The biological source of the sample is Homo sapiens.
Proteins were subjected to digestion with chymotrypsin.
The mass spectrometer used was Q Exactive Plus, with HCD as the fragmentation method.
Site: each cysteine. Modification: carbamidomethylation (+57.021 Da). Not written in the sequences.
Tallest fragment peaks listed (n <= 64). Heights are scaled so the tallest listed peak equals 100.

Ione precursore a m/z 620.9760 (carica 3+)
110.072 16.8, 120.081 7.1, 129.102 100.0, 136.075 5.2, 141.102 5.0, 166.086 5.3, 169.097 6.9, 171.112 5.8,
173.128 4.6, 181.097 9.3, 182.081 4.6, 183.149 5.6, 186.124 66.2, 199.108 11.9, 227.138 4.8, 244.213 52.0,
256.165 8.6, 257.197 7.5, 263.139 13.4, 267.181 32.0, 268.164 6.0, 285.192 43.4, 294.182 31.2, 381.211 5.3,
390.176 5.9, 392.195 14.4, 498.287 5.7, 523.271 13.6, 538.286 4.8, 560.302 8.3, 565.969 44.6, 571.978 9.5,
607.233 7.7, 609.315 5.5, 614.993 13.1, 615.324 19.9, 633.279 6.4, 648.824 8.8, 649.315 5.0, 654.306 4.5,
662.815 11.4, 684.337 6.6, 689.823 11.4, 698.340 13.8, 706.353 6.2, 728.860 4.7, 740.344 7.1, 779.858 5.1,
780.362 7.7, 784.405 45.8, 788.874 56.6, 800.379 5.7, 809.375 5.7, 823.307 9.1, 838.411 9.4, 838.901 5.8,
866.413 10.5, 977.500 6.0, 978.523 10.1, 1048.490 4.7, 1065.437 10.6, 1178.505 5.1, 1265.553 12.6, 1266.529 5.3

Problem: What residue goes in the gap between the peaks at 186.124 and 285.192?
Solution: Gap 99.068: valine (V), residue mass 99.068.

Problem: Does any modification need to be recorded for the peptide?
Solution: None to report.

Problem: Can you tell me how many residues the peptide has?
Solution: A total of 17 residues.

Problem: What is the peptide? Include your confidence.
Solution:
#1 GKVPTISINKTDGCHAY	0.90

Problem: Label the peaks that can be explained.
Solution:
* 182.081 = y1
* 390.176 = y3
* 607.233 = y5
* 823.307 = y7
* 1065.437 = y9
* 1178.505 = y10
* 1265.553 = y11
* 633.279 = y11++
* 689.823 = y12++
* 740.344 = y13++
* 788.874 = y14++
* 838.411 = y15++
* 186.124 = b2
* 285.192 = b3
* 779.858 = y14-H2O++
* 780.362 = y14-NH3++
* 169.097 = b2-NH3
* 267.181 = b3-H2O
* 268.164 = b3-NH3
* 257.197 = a3
* 110.072 = imm H
* 136.075 = imm Y

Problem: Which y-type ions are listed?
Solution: y1, y3, y5, y7, y9, y10, y11, y12, y13, y14 and y15.